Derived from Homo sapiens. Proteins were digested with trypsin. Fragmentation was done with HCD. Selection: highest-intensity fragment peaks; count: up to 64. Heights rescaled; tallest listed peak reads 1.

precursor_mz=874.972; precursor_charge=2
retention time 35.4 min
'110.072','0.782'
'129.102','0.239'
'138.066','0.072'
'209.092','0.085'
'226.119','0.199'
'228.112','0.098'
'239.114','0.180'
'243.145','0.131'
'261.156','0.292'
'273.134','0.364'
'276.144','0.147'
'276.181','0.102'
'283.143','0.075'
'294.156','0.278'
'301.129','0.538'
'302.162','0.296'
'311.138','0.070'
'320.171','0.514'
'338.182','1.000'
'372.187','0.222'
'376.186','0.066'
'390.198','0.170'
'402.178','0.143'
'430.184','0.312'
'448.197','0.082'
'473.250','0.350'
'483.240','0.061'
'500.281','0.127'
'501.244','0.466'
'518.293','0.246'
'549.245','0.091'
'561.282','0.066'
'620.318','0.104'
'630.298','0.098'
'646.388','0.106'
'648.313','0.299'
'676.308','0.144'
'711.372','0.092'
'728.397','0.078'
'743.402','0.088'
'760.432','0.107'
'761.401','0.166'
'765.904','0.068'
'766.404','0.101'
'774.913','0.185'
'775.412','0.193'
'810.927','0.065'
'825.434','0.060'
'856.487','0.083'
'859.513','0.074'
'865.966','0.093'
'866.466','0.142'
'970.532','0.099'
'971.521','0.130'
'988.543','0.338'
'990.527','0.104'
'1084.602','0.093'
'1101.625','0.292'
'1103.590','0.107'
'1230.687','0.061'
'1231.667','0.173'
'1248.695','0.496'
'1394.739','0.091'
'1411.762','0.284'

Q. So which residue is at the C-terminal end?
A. Lysine, i.e. K.

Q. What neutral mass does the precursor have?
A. The calculation (m/z − 1.00728) × 2 returns 1747.929 Da.

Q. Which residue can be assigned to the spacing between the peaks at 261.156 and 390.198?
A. The distance between the peaks is 129.042, which fits the residue mass of glutamate (E), 129.043.

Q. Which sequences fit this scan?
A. VTHYFIDLNKKENK - very high, 99%

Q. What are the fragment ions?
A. 110.072 is imm. H | 129.102 is y1-H2O+ | 239.114 is internal TH | 243.145 is y2-H2O+ | 261.156 is y2+ | 273.134 is internal HY-CO | 283.143 is internal YF-CO | 301.129 is internal HY | 311.138 is internal YF | 320.171 is b3-H2O+ | 338.182 is b3+ | 372.187 is y3-H2O+ | 376.186 is internal FID | 390.198 is y3+ | 402.178 is internal THY | 448.197 is internal HYF | 473.250 is a4+ | 483.240 is b4-H2O+ | 500.281 is y4-H2O+ | 501.244 is b4+ | 518.293 is y4+ | 549.245 is internal THYF | 561.282 is internal HYFI | 620.318 is a5+ | 630.298 is b5-H2O+ | 646.388 is y5+ | 648.313 is b5+ | 760.432 is y6+ | 761.401 is b6+ | 765.904 is y12-H2O++ | 766.404 is y12-NH3++ | 774.913 is y12++ | 775.412 is y12++ isotope | 825.434 is y13++ | 856.487 is y7-NH3+ | 865.966 is parent-H2O++ | 866.466 is parent-H2O++ isotope | 970.532 is y8-H2O+ | 971.521 is y8-NH3+ | 988.543 is y8+ | 1084.602 is y9-NH3+ | 1101.625 is y9+ | 1230.687 is y10-H2O+ | 1248.695 is y10+ | 1394.739 is y11-NH3+ | 1411.762 is y11+

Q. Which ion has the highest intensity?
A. The signal at m/z 338.182 is annotated b3+: the first 3 residues (VTH), charge 1+.

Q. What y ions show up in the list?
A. y2, y3, y4, y5, y6, y8, y9, y10, y11, y12 and y13.